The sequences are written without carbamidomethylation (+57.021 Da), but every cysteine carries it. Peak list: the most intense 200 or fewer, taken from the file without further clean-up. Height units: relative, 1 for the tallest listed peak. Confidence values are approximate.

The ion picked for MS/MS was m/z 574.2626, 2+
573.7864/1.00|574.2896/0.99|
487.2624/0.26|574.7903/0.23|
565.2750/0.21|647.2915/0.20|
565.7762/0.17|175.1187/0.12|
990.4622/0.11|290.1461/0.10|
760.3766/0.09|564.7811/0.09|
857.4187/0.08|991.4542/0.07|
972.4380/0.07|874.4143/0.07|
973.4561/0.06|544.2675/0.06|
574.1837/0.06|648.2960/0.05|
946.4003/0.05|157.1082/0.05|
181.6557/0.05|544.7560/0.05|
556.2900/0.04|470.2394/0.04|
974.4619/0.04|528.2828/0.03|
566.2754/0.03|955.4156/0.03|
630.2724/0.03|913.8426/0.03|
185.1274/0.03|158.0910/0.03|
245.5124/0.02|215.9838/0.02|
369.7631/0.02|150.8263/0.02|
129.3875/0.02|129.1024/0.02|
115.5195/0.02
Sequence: GSENLCPQSR (0.99)
PTMs: only the fixed ones
Calculated monoisotopic mass: 1146.5088 Da
Precursor error: +1.6 ppm
Bond coverage: 5 of 9
Protein's organism: Mycobacterium tuberculosis
Neutral mass: 1146.511 Da
Order not shown by the fragments: G1-E3, P7-S9
What each peak is:
- 487.2624: y4
- 647.2915: y5
- 175.1187: y1
- 760.3766: y6
- 874.4143: y7
- 648.2960: y5 isotope
- 157.1082: y1-H2O
- 470.2394: y4-NH3
- 158.0910: y1-NH3

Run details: The sample originates from Mycobacterium tuberculosis H37Rv. The digesting enzyme was trypsin. Acquired on Orbitrap Eclipse.